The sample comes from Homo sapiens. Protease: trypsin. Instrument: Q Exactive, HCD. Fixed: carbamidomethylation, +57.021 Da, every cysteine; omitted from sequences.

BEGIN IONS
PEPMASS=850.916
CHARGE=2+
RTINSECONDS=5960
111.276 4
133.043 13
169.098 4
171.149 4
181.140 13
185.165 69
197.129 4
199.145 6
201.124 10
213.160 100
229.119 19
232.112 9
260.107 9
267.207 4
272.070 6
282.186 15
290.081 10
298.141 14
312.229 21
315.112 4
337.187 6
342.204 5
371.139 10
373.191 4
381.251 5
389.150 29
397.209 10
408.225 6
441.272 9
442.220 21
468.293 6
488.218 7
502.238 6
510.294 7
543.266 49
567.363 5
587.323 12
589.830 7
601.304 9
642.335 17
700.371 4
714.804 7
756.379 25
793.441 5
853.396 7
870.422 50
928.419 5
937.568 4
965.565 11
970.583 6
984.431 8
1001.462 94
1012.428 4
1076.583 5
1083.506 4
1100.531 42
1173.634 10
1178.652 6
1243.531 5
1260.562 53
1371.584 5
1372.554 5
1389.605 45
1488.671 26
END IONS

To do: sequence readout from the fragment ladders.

From precursor m/z 850.916 and charge 2+, the neutral mass comes to 1699.817 Da.

Beginning at water plus a proton (19.018), read the y ions from the C-terminus:
y1 181.140: +162.122 = R(+6.02)
y2 282.186: +101.046 = T
y3 442.220: +160.034 = C(+57.02)
y4 543.266: +101.046 = T
y5 642.335: +99.069 = V
y6 756.379: +114.044 = N
y7 870.422: +114.043 = N
y8 1001.462: +131.040 = M
y9 1100.531: +99.069 = V
y10 1260.562: +160.031 = C(+57.02)
y11 1389.605: +129.043 = E
y12 1488.671: +99.066 = V
From the last y ion to the intact peptide (MH+): 212.15 = a gap that could be L/I + V

b series, reading in from the N-terminus, initial value a proton (1.007):
b2 213.160: +212.153 = a gap that could be L/I + V
b3 312.229: +99.069 = V
b4 441.272: +129.043 = E
b5 601.304: +160.032 = C(+57.02)
b6 700.371: +99.067 = V

From these steps alone: [gap 212.153]VECVMNNVTCTR[Label:13C(6)].

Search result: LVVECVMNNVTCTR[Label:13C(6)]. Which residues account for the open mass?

212.153 Da is LV, whose residues add up to 212.152.
Calculated mass 1699.815 Da; observed 1699.817 Da.

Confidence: almost certain
Annotation: b2 at 213.160 | y8 at 1001.462 | a2 at 185.165 | y10 at 1260.562 | y7 at 870.422 | y4 at 543.266 | y11 at 1389.605 | y9 at 1100.531 | internal-VEC at 389.150 | y12 at 1488.671 | y6 at 756.379 | b3 at 312.229 | y3 at 442.220 | internal-VE at 229.119 | y5 at 642.335 | y2 at 282.186 | y1 at 181.140 | imm(C(cam)) at 133.043 | internal-EC at 290.081 | internal-VEC-H2O at 371.139 | internal-VT at 201.124 | internal-CV-CO at 232.112 | b5 at 601.304 | internal-CV at 260.107 | b4 at 441.272 | y8-NH3 at 984.431 | internal-VVEC at 488.218 | y7-NH3 at 853.396 | internal-EC-H2O at 272.070 | internal-VV at 199.145 | y10-NH3 at 1243.531 | y11-H2O at 1371.584 | b6 at 700.371 | internal-VV-CO at 171.149 | y9-NH3 at 1083.506